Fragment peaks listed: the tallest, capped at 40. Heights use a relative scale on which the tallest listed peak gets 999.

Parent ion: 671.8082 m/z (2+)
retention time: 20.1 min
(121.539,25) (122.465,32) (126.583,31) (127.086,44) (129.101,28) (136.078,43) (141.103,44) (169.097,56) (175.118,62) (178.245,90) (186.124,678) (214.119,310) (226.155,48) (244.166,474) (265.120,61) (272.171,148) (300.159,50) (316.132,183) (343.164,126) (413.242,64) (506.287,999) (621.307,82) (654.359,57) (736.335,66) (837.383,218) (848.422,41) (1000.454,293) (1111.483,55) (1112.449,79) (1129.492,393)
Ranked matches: {"NVEYTDDPHPR": "very strong, 99%"}
Mods: none
Elemental formula: C57H83N17O21
Calculated monoisotopic mass: 1341.5949 Da
Bonds covered: 8 of 10
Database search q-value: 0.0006
Cleavage: one end was not made by the enzyme
Peak identities:
- 136.078: imm Y
- 175.118: y1
- 186.124: a2
- 214.119: b2
- 265.120: YT internal
- 272.171: y2
- 343.164: b3
- 506.287: y4
- 621.307: y5
- 736.335: y6
- 837.383: y7
- 1000.454: y8
- 1111.483: y9-H2O
- 1112.449: y9-NH3
- 1129.492: y9

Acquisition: The origin of the sample is Pyropia haitanensis. The sample was digested using trypsin. Spectra were acquired by HCD fragmentation; the instrument was Orbitrap Fusion Lumos.